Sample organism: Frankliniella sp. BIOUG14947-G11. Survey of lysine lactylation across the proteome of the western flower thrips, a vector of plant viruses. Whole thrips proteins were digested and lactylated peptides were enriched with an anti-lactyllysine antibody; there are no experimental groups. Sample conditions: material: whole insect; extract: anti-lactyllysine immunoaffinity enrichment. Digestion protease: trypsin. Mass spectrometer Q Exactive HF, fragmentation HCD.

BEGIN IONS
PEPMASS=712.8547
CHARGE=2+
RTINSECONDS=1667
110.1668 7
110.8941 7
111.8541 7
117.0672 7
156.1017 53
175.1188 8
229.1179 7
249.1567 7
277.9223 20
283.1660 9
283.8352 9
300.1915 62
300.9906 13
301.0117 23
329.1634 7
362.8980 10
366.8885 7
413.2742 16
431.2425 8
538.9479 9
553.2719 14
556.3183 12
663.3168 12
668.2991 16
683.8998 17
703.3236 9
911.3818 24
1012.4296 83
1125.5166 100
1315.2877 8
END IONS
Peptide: VK[Lactyl]ITNEDYNTR (confidence 0.75)
Assignments: 175.1188 y1, 283.1660 b2-NH3, 300.1915 b2, 413.2742 b3, 553.2719 y4, 663.3168 y10 2+, 668.2991 y5, 911.3818 y7, 1012.4296 y8, 1125.5166 y9